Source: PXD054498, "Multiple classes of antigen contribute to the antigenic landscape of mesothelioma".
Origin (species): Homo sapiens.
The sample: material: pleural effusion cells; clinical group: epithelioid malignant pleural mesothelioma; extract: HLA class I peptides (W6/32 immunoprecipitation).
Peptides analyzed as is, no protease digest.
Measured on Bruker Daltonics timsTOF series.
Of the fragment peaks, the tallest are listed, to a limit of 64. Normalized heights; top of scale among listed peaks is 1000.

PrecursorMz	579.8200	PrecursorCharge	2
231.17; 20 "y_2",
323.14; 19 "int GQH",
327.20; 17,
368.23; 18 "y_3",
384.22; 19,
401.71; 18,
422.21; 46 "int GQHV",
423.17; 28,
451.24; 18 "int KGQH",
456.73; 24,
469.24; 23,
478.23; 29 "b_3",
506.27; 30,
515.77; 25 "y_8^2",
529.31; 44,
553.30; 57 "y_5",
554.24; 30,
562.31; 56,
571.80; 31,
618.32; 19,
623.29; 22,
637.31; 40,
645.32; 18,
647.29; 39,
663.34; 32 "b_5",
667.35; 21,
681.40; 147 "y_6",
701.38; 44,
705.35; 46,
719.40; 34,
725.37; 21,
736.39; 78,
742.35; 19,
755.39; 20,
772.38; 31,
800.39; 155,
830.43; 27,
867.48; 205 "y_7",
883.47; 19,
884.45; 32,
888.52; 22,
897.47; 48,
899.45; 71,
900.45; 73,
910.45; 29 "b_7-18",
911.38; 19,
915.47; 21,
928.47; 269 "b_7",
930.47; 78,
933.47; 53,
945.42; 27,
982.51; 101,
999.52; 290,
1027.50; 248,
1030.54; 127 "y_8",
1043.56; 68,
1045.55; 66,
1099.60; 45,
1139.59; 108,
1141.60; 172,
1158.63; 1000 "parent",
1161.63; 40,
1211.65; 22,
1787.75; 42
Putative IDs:
1) KYWKGQHVI [99%]
Mods: none
Error: -7.9 ppm
Bond coverage: 7 of 8
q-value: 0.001
Protein match: Histone acetyltransferase KAT8 (KAT8, Q9H7Z6)
Stretches of unproven order: V8-I9